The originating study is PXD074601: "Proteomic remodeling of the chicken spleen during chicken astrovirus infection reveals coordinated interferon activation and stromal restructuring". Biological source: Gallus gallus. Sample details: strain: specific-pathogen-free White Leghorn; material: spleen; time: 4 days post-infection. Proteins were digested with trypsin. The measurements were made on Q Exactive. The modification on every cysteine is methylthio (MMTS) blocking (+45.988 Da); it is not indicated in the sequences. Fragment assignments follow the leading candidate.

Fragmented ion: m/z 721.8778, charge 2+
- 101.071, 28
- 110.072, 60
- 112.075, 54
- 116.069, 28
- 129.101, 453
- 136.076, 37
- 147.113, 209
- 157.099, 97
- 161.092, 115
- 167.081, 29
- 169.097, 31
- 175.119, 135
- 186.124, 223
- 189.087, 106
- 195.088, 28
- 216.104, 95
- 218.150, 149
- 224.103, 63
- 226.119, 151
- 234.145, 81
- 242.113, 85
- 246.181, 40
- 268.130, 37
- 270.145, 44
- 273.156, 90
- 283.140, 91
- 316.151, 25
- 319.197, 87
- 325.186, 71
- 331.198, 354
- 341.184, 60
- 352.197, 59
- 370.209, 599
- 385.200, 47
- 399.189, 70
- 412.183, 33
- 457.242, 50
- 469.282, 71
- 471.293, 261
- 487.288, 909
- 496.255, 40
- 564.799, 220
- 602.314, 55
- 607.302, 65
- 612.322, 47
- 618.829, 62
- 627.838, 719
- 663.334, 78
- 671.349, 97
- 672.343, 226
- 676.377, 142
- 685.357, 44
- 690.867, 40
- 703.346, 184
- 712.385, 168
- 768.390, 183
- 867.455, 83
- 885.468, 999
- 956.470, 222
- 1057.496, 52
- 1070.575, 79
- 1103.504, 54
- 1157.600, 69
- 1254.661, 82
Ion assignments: y1 +K = 147.11; y2 +A = 218.15; y3 +T = 319.20; y5 +PA = 487.29; y6 +D = 602.31; y9 +PSV = 885.47; y11 +GK = 1070.58; y13 +PS = 1254.66; y13++ = 627.84; y14++ +S = 671.35; b2 +TS = 189.09; b10 = 956.47; y1-H2O = 129.10; y5-H2O = 469.28; y9-H2O = 867.46; y13-H2O++ = 618.83; b3-H2O = 268.13; b5-H2O = 412.18; a2 = 161.09; internal PA = 169.10; internal GK = 186.12; internal PSG-H2O = 224.10; internal PSG = 242.11; internal PAT = 270.15; internal SGK = 273.16; internal PATA = 341.18; internal PSGK = 370.21; internal PSVD = 399.19
Likeliest peptide: TSPSGKPSVDPATAK
Confidence: near certain
Modified residues: none | Elemental formula: C61H103N17O23 | Calculated monoisotopic mass: 1441.7413 Da | Mass error: -0.2 ppm | Backbone bonds with an ion: 9 of 14 | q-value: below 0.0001 | Protein: Anamorsin (CIAPIN1, Q5ZJA2) | Organism: Gallus gallus | Observed mass: 1441.741 Da | Order not shown by the fragments: P3-S4, G5-K6, P7-V9, P11-A12